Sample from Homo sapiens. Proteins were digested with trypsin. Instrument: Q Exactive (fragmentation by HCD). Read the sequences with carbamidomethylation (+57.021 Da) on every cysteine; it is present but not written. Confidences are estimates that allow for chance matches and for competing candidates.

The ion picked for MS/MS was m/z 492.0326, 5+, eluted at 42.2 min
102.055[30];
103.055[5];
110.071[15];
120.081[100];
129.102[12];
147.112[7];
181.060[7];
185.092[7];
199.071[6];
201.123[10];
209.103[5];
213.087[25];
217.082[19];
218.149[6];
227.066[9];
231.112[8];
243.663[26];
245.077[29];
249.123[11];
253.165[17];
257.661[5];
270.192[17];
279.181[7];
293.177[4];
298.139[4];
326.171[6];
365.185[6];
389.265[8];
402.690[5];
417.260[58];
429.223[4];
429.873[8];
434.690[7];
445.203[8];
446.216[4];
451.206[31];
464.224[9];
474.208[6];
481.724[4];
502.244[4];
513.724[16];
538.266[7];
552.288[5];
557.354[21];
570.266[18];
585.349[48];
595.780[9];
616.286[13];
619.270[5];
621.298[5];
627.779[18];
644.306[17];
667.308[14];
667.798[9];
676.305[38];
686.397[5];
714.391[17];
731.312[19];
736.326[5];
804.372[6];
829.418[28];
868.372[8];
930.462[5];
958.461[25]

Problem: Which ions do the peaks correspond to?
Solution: 120.081 is F immonium | 417.260 is b3 | 585.349 is b5 | 676.305 is y12++ | 451.206 is y12+++ | 102.055 is E immonium | 245.077 is internal ED | 829.418 is b7 | 958.461 is b8 | 213.087 is internal PD | 557.354 is a5 | 731.312 is y6 | 217.082 is internal ED-CO | 627.779 is y11++ | 570.266 is y10++ | 253.165 is b2-NH3 | 270.192 is b2 | 644.306 is y12-CH4SO++ | 714.391 is b6 | 513.724 is y9++ | 110.071 is H immonium | 616.286 is y5 | 129.102 is y1-H2O | 201.123 is y2-NH3 | 595.780 is y11-CH4SO++ | 227.066 is internal ED-H2O | 667.798 is y12-NH3++ | 868.372 is y7 | 389.265 is a3 | 185.092 is internal PD-CO | 434.690 is y7++ | 538.266 is y10-CH4SO++ | 147.112 is y1 | 365.185 is y3 | 326.171 is internal PDL | 804.372 is y7-CH4SO | 218.149 is y2 | 686.397 is a6 | 621.298 is internal PDLSAH | 552.288 is y5-CH4SO | 257.661 is b4++ | 402.690 is y7-CH4SO++ | 209.103 is internal AH | 930.462 is a8 | 619.270 is y11-NH3++ | 502.244 is y4 | 293.177 is b5++ | 298.139 is internal PAE | 481.724 is y9-CH4SO++

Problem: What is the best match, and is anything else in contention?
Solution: {"LRFPAEDEFPDLSAHN(+0.98)NHM(+15.99)AK": "strong", "LRFPAEDEFPDLSAHNN(+0.98)HM(+15.99)AK": "very weak"}
The fragments leave the site open.

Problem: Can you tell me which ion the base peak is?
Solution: Assignment for m/z 120.081: F immonium, i.e. the immonium ion of phenylalanine.

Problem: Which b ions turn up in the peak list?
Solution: b2, b3, b4, b5, b6, b7 and b8.

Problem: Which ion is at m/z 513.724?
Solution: The m/z 513.724 peak is y9++, meaning the last 9 residues (SAHNNHMAK), charge 2+.